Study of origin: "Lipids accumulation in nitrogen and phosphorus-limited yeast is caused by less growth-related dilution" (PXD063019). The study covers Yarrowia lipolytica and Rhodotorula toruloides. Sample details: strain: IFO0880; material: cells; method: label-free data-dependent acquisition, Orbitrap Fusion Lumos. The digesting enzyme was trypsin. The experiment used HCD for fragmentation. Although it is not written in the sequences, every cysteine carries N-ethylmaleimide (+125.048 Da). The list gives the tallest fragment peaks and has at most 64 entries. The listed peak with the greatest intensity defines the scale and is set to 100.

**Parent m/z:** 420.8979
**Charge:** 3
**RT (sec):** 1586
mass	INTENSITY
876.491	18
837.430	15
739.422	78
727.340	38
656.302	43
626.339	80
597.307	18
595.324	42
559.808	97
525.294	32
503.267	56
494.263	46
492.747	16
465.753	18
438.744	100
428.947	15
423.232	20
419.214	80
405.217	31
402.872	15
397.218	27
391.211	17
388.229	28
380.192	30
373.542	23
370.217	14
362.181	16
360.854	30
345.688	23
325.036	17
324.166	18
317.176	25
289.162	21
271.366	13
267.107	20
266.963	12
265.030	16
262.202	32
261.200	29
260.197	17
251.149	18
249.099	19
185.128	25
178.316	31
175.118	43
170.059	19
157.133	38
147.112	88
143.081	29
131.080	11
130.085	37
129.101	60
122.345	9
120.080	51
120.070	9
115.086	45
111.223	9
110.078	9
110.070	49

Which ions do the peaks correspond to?
438.744 (y7 2+); 559.808 (y9 2+); 626.339 (y5); 739.422 (y6); 503.267 (y8 2+); 110.070 (imm. H); 494.263 (y8-H2O 2+); 115.086 (a2); 175.118 (y1); 595.324 (y10 2+); 157.133 (internal AL-CO); 525.294 (y4); 380.192 (internal LEH); 143.081 (b2); 388.229 (y3); 397.218 (y10 3+); 185.128 (internal AL); 373.542 (y9 3+); 289.162 (y2); 267.107 (internal EH); 249.099 (internal EH-H2O); 876.491 (y7); 251.149 (internal HL); 362.181 (internal LEH-H2O); 370.217 (y6 2+)

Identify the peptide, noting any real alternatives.
AALEHLTHVNR 99%